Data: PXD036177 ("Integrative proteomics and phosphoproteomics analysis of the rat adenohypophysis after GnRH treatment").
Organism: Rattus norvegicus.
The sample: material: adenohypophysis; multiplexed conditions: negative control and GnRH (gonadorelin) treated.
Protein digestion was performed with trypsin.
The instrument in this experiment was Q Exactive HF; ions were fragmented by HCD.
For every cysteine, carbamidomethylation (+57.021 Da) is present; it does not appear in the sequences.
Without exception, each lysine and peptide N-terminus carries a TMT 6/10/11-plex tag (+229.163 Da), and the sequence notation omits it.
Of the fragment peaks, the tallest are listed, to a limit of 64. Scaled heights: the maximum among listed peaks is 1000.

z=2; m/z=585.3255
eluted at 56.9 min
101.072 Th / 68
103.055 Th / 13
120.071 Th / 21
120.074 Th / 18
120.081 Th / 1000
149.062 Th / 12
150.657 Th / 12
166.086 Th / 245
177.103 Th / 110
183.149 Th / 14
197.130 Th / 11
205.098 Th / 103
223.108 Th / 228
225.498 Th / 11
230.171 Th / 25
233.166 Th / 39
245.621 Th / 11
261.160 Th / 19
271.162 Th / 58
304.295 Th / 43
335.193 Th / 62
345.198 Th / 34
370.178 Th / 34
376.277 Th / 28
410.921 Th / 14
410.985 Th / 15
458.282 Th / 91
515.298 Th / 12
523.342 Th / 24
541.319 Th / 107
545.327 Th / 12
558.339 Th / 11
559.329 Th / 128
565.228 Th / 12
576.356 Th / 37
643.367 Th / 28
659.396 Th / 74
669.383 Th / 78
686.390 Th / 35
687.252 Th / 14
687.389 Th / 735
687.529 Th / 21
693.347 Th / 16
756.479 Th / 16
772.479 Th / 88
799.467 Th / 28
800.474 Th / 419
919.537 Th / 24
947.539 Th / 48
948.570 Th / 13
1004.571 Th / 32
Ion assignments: y1 166.086 | y2 223.108 | y3 370.178 | b1 345.198 | b2 458.282 | b3 559.329 | b4 687.389 | b5 800.474 | b6 947.539 | b7 1004.571 | y2-H2O 205.098 | b3-H2O 541.319 | b4-H2O 669.383 | a4 659.396 | a5 772.479 | int LF-CO 233.166 | int LF 261.160 | imm(Q) 101.072 | imm(F) 120.081 | cleaved tag 230.171
Best hit: DLTQLFGF, 0.99
Calculated mass: 1168.6331 Da | Error: +2.8 ppm | Explained intensity: 83% | Bond coverage: 7 of 7 | Termini: one end was not made by the enzyme | Order not shown by the fragments: none